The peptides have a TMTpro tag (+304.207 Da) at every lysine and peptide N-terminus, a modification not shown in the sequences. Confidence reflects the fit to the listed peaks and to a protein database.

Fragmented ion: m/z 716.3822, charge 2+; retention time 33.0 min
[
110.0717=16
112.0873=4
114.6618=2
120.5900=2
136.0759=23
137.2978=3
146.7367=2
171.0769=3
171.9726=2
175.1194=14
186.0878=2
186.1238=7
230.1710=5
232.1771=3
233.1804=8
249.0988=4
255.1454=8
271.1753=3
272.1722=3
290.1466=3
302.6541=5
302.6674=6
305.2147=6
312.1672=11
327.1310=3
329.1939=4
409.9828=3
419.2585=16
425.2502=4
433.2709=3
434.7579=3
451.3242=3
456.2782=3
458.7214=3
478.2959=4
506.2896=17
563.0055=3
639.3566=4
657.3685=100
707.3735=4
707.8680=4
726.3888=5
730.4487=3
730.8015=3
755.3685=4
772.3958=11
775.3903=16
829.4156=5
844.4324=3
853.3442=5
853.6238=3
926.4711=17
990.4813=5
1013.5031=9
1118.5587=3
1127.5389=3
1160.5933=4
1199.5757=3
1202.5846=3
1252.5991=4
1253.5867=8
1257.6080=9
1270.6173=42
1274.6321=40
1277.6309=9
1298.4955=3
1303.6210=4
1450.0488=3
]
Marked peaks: {"175.1194": "y1 +R", "272.1722": "y2 +P", "329.1939": "y3 +G", "657.3685": "y7", "772.3958": "y8 +N[+0.9840]", "829.4156": "y9 +G", "926.4711": "y10 +P", "1013.5031": "y11 +S", "419.2585": "b1 +N", "506.2896": "b2 +S", "775.3903": "b5 +PGN[+0.9840]", "990.4813": "b8 +GSA", "1160.5933": "b10 +LG", "255.1454": "y2-NH3", "312.1672": "y3-NH3", "425.2502": "y4-NH3", "639.3566": "y7-H2O", "755.3685": "y8-NH3", "478.2959": "a2", "707.3735": "precursor-H2O^2", "707.8680": "precursor-NH3^2", "327.1310": "internal-PGN[+0.9840]G", "112.0873": "Imm-R-NH3", "305.2147": "cleaved tag"}
Possible sequences:
  NSPGN[+0.9840]GSALGPR 99%
Explained intensity: 50%; Backbone bonds with an ion: 9 of 11; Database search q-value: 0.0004; Neutral mass: 1430.750 Da; Order taken from the database: G6-A8

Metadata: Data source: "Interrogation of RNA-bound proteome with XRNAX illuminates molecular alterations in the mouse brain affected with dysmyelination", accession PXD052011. This sample is of Mus musculus origin. Experimental condition: material: whole brain. Protein cleavage by trypsin. Note that the data were acquired on Q Exactive HF-X with HCD fragmentation.